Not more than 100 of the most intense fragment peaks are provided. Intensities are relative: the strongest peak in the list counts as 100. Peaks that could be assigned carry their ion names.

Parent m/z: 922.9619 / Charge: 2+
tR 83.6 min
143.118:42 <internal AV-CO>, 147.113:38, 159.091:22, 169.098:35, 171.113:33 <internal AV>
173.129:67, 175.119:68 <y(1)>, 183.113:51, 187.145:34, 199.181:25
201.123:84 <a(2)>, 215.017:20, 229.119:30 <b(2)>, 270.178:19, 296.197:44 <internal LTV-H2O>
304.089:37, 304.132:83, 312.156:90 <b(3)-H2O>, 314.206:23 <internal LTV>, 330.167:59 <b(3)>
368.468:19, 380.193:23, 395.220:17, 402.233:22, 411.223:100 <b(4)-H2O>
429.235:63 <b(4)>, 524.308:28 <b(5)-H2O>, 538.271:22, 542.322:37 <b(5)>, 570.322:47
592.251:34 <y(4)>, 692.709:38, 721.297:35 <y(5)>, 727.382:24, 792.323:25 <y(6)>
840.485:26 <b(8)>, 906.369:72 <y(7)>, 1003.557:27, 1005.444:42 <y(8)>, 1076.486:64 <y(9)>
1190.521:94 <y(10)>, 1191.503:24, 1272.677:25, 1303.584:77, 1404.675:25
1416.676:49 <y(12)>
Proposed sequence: DLTVILNAVNAEC[Carbamidomethyl]QER
Probability correct: 99%
Theoretical neutral mass: 1843.9098 Da
Error: -0.3 ppm
Backbone bonds with an ion: 12 of 15
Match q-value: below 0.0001
Protein's organism: Bos taurus
Observed mass: 1843.909 Da
Residues whose order the peaks leave open: D1-L2, C13-E15

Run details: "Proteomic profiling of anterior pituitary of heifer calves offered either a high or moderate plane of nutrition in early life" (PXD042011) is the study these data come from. The sample comes from Bos taurus. The sample: material: anterior pituitary; time: 21 weeks of age. The peptides result from digestion with trypsin. Acquired on Q Exactive HF with HCD.